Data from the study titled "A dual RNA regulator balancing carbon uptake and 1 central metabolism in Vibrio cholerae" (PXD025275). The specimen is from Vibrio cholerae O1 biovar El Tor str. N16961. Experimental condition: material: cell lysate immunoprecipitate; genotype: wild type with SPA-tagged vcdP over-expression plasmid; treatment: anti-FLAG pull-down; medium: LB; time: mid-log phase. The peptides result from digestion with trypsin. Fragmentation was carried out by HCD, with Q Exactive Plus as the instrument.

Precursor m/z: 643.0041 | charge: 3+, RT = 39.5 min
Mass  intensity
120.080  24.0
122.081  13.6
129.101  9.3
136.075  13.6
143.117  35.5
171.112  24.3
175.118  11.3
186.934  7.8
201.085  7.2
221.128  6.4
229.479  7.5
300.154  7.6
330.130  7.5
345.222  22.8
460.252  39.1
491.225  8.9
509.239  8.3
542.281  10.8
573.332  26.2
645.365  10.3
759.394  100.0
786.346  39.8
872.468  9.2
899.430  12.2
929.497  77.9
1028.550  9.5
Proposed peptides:
1. VAEEIEDIVGIDAIDAVR - 99%
Modifications: none
Mass error: -2.1 ppm
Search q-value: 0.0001
Species: Vibrio cholerae
Precursor neutral mass: 1925.990 Da
Residues the ladder does not order: V1-A2, E4-I5, E6-D7, G10-I11, D12-A13, A16-V17
Fragment ions:
- y7, 759.394
- y9, 929.497
- b7, 786.346
- y4, 460.252
- a2, 143.117
- y5, 573.332
- b2, 171.112
- y3, 345.222
- b8, 899.430
- y1, 175.118
- b5, 542.281
- b3, 300.154
- internal AEE, 330.130
- internal AE, 201.085